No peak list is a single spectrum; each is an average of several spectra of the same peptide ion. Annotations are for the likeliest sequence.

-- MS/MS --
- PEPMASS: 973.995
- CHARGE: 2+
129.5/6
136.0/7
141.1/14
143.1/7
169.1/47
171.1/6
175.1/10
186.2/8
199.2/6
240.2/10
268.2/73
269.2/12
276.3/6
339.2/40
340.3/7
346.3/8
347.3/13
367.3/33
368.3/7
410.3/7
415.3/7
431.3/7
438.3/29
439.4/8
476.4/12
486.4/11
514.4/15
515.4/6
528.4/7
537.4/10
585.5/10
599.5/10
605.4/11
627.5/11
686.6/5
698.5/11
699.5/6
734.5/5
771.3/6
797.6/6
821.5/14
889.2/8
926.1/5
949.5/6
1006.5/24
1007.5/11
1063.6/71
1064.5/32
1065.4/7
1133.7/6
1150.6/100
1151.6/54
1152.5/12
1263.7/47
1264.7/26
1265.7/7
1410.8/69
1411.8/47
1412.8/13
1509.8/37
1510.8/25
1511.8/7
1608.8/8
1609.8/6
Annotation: 175.1 y1, 276.3 y2, 347.3 y3, 476.4 y4, 605.4 y5, 734.5 y6, 821.5 y7, 949.5 y8, 1006.5 y9, 1063.6 y10, 1150.6 y11, 1263.7 y12, 1410.8 y13, 1509.8 y14, 1608.8 y15, 889.2 y17++, 171.1 b2, 268.2 b3, 339.2 b4, 438.3 b5, 537.4 b6, 797.6 b8, 1133.7 y11-NH3, 143.1 a2, 240.2 a3, 410.3 a5, 439.4 b5 isotope, 1007.5 y9 isotope, 1064.5 y10 isotope, 1151.6 y11 isotope, 1264.7 y12 isotope, 1411.8 y13 isotope, 1510.8 y14 isotope, 1609.8 y15 isotope
Shortlist:
  AVPAVVFLSGGQSEEEATR	very strong, 99%
PTMs: none | Formula: C84H135N23O30 | Explained intensity: 73% | Bonds covered: 17 of 18

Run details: This one is from Zea mays. Fragmentation used: HCD. The fragment scans are low resolution (about ±0.5 m/z).